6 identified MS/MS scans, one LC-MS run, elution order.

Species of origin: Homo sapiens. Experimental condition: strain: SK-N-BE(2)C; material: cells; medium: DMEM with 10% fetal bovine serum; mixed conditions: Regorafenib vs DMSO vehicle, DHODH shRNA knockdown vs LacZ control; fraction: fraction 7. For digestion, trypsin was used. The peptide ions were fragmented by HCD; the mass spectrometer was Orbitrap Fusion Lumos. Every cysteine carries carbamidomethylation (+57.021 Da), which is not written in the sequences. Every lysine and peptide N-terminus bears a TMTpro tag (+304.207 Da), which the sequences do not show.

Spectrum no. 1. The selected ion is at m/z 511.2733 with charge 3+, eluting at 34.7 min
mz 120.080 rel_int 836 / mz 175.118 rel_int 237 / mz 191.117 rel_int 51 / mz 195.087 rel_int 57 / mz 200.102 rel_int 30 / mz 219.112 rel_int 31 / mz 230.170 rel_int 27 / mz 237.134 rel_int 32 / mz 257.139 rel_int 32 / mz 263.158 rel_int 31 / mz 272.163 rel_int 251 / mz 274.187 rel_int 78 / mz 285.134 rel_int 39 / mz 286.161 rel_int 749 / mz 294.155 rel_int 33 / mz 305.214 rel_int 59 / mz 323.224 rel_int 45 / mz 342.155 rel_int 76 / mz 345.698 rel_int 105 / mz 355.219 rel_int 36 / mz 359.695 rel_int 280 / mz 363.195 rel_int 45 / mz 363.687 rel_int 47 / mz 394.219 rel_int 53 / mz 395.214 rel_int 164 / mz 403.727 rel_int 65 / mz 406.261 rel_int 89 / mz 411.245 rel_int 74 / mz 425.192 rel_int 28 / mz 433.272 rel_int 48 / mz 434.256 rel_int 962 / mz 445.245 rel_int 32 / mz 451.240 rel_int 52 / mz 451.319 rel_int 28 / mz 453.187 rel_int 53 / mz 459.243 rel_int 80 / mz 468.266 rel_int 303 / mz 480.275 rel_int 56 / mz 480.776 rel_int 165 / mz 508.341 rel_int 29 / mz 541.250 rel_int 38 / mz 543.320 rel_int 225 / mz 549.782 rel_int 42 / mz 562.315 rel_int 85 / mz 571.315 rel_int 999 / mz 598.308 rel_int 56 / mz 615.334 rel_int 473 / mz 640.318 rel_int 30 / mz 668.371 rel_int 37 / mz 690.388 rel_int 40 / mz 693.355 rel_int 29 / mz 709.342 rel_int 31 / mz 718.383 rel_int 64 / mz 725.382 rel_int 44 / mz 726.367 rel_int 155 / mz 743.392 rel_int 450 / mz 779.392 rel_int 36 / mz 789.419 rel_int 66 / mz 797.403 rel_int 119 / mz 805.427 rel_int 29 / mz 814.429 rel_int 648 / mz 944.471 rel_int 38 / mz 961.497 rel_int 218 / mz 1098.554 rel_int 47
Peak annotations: 175.118 = y1; 274.187 = y2; 411.245 = y3; 468.266 = y4; 615.334 = y5; 743.392 = y6; 814.429 = y7; 961.497 = y8; 1098.554 = y9; 549.782 = y9^2; 434.256 = b1; 571.315 = b2; 286.161 = b2^2; 718.383 = b3; 359.695 = b3^2; 789.419 = b4; 395.214 = b4^2; 459.243 = b5^2; 394.219 = y3-NH3; 451.240 = y4-NH3; 598.308 = y5-NH3; 726.367 = y6-NH3; 363.687 = y6-NH3^2; 797.403 = y7-NH3; 944.471 = y8-NH3; 406.261 = a1; 543.320 = a2; 690.388 = a3; 191.117 = internal-FA-CO; 195.087 = internal-GH; 200.102 = internal-AQ; 219.112 = internal-FA; 237.134 = internal-HV; 257.139 = internal-HF-CO; 285.134 = internal-HF; 294.155 = internal-GHV; 342.155 = internal-FGH; 120.080 = Imm-F; 305.214 = whole tag
Interpretation: EHFAQFGHVR (99%)

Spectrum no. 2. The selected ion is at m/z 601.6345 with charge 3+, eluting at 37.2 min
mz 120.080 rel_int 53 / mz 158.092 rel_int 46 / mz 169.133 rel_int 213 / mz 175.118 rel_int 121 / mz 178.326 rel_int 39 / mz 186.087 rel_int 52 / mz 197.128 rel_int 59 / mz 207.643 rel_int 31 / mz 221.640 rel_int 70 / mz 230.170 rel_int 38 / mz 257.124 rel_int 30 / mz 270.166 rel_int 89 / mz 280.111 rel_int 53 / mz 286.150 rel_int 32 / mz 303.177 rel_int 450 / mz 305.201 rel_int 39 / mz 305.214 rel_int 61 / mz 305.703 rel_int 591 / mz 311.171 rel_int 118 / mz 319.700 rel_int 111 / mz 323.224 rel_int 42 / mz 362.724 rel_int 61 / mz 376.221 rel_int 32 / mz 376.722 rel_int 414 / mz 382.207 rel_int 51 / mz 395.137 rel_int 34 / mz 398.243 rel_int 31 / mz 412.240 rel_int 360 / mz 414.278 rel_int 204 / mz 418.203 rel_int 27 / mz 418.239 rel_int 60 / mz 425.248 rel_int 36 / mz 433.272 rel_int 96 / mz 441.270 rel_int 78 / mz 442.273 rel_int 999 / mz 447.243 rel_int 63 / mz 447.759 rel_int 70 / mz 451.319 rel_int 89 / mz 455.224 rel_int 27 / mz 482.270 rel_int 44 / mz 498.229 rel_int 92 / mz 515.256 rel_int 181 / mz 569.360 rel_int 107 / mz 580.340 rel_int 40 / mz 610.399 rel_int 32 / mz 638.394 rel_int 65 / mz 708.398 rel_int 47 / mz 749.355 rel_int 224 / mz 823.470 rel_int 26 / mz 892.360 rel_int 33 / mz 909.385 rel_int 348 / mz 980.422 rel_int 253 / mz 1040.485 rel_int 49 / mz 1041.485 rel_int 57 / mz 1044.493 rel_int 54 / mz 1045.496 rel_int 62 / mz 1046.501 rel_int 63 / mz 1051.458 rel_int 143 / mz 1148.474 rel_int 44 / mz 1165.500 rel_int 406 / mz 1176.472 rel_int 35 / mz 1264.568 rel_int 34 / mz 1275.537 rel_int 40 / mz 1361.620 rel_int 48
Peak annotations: 175.118 = y1; 303.177 = y3; 418.203 = y4; 515.256 = y5; 749.355 = y7; 909.385 = y8; 980.422 = y9; 1051.458 = y10; 1165.500 = y11; 1264.568 = y12; 1361.620 = y13; 442.273 = b1; 221.640 = b1^2; 270.166 = b2^2; 638.394 = b3; 319.700 = b3^2; 376.722 = b4^2; 823.470 = b5; 412.240 = b5^2; 447.759 = b6^2; 158.092 = y1-NH3; 286.150 = y3-NH3; 498.229 = y5-NH3; 892.360 = y8-NH3; 1148.474 = y11-NH3; 414.278 = a1; 610.399 = a3; 169.133 = internal-PV-CO; 186.087 = internal-NA; 197.128 = internal-PV; 257.124 = internal-NAA; 311.171 = internal-PVN; 382.207 = internal-PVNA; 395.137 = internal-CFS; 120.080 = Imm-F; 305.214 = whole tag
Interpretation: HPVNAACFSPDGAR (99%)

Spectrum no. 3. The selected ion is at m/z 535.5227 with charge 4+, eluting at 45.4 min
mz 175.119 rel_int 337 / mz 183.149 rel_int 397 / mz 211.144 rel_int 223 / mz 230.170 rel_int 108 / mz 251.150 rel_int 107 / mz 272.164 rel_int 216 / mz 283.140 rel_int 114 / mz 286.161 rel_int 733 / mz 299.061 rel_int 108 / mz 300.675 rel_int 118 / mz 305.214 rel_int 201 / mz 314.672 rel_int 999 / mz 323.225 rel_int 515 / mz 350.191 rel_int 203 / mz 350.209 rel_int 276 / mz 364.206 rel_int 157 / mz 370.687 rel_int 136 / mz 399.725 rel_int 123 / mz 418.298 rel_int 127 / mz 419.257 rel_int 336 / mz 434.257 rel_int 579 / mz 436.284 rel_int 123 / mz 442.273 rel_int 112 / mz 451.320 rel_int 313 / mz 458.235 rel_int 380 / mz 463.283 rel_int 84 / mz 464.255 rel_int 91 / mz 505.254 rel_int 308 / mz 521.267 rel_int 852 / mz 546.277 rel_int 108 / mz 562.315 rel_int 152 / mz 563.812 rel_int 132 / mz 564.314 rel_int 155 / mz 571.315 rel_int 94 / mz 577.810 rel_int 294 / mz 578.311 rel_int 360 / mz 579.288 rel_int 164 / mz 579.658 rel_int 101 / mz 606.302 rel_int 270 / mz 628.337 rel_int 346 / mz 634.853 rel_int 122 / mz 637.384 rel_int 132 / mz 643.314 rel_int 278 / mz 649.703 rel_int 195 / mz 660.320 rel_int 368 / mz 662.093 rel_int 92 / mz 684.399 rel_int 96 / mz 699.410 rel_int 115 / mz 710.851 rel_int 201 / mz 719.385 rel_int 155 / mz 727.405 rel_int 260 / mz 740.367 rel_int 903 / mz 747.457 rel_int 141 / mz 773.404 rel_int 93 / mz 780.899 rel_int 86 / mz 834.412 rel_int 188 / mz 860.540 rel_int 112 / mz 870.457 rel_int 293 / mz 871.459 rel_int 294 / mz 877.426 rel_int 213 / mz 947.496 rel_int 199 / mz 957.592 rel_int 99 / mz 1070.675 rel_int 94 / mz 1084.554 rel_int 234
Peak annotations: 175.119 = y1; 505.254 = y4; 606.302 = y5; 719.385 = y6; 834.412 = y7; 947.496 = y8; 1084.554 = y9; 780.899 = y13^2; 419.257 = b1; 579.288 = b2; 710.851 = b9^2; 305.214 = whole tag
Interpretation: NCPELHHLDLTGCLR (99%)

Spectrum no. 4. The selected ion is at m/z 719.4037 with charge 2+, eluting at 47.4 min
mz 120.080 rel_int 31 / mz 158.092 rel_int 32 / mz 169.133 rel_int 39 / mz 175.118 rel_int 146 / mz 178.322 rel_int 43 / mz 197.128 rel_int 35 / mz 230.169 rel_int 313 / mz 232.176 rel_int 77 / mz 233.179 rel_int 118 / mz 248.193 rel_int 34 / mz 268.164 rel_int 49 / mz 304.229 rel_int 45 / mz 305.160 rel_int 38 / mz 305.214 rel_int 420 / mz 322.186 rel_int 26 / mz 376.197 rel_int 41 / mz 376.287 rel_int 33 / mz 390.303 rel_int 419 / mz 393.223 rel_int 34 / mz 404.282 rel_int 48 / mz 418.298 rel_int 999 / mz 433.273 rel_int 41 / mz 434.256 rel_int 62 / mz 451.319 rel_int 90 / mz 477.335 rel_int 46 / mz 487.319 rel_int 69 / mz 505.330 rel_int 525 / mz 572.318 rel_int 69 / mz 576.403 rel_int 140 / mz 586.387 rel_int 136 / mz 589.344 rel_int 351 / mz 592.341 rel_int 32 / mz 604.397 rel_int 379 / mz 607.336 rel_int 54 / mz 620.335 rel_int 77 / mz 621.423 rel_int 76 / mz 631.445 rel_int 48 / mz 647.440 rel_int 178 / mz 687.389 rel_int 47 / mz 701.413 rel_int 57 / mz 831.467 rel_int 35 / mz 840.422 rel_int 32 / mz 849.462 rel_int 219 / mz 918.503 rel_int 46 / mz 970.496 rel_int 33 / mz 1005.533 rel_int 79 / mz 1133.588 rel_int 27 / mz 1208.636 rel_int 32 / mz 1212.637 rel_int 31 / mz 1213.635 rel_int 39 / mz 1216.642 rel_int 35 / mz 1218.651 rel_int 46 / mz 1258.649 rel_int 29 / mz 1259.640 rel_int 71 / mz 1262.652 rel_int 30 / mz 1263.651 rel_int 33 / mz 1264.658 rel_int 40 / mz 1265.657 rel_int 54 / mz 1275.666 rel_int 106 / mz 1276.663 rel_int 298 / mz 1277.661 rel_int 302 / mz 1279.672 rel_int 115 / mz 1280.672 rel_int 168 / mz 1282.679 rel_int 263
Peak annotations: 175.118 = y1; 322.186 = y2; 393.223 = y3; 589.344 = y5; 831.467 = y7; 918.503 = y8; 1005.533 = y9; 433.273 = b1; 607.336 = b3; 849.462 = b5; 158.092 = y1-NH3; 305.160 = y2-NH3; 376.197 = y3-NH3; 572.318 = y5-NH3; 120.080 = Imm-F; 305.214 = whole tag
Interpretation: QSSLEPVAFR (99%)

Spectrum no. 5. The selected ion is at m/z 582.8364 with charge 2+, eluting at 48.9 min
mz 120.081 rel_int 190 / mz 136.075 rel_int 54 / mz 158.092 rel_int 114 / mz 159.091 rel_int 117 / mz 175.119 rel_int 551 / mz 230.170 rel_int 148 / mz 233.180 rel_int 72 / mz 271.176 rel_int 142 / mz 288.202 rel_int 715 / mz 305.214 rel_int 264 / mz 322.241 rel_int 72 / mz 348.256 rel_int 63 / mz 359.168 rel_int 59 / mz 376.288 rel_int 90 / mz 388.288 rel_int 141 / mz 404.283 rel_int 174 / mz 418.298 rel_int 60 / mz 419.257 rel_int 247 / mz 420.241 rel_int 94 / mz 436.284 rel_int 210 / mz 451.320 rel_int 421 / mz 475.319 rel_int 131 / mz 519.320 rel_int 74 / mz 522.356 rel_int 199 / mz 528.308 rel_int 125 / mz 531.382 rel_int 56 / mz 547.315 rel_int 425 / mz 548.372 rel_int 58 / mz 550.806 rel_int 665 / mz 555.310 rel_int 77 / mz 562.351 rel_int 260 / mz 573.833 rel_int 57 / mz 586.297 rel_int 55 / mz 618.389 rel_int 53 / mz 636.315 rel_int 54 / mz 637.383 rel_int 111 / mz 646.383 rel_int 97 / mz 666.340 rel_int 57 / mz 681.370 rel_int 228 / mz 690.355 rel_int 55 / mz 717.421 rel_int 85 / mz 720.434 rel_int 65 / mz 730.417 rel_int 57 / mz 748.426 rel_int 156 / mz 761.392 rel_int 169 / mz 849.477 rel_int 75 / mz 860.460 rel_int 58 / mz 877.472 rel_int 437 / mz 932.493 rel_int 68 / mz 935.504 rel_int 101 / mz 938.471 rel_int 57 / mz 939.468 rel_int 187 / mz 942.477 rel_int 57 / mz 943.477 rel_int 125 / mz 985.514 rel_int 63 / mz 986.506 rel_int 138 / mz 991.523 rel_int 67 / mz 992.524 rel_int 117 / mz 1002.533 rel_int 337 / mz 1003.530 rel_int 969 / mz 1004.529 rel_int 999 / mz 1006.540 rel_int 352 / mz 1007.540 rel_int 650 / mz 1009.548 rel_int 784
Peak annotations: 175.119 = y1; 288.202 = y2; 690.355 = y5; 761.392 = y6; 404.283 = b1; 475.319 = b2; 562.351 = b3; 748.426 = b4; 877.472 = b5; 158.092 = y1-NH3; 271.176 = y2-NH3; 586.297 = y4-NH3; 730.417 = b4-H2O; 376.288 = a1; 720.434 = a4; 849.477 = a5; 573.833 = precursor-H2O^2; 159.091 = Imm-W; 305.214 = whole tag
Interpretation: VASWELR (99%)

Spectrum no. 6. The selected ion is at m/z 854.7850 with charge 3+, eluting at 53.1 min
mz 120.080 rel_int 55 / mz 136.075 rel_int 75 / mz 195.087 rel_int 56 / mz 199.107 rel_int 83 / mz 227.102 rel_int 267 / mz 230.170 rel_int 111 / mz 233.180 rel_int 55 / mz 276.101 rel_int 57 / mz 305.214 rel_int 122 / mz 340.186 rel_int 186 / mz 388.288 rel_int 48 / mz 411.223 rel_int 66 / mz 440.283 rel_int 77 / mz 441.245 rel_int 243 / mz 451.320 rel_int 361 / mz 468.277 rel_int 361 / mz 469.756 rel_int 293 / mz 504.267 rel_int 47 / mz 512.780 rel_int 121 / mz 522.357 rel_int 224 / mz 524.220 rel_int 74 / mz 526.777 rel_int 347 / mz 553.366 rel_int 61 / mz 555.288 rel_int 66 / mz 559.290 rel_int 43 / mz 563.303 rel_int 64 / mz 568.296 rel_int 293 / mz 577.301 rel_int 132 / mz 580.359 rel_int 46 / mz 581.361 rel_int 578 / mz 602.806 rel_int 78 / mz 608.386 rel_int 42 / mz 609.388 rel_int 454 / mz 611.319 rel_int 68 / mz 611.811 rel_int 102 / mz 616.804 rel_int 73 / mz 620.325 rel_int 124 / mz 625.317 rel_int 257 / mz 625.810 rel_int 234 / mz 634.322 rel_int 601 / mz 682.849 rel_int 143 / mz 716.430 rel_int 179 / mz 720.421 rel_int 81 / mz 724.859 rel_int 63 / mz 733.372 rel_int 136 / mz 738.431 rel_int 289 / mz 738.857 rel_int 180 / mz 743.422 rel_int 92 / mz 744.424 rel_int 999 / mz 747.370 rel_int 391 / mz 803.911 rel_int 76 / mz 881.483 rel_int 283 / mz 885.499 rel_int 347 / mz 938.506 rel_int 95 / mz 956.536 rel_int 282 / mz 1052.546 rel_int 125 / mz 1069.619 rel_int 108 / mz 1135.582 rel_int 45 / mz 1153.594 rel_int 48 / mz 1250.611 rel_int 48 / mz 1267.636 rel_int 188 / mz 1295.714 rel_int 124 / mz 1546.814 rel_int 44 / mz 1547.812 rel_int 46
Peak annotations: 451.320 = y1; 522.357 = y2; 609.388 = y3; 738.431 = y4; 885.499 = y5; 956.536 = y6; 1069.619 = y7; 1295.714 = y9; 468.277 = b1; 581.361 = b2; 744.424 = b3; 881.483 = b4; 441.245 = b4^2; 938.506 = b5; 469.756 = b5^2; 1052.546 = b6; 526.777 = b6^2; 1153.594 = b7; 577.301 = b7^2; 1267.636 = b8; 634.322 = b8^2; 682.849 = b9^2; 747.370 = b10^2; 803.911 = b11^2; 720.421 = y4-H2O; 1135.582 = b7-H2O; 568.296 = b7-H2O^2; 1250.611 = b8-NH3; 625.317 = b8-H2O^2; 625.810 = b8-NH3^2; 738.857 = b10-NH3^2; 440.283 = a1; 553.366 = a2; 716.430 = a3; 195.087 = internal-HG; 199.107 = internal-PE-CO; 227.102 = internal-PE; 340.186 = internal-PEL; 411.223 = internal-PELA; 120.080 = Imm-F; 136.075 = Imm-Y; 305.214 = whole tag
Interpretation: YLYHGNTNPELAFESAK (99%)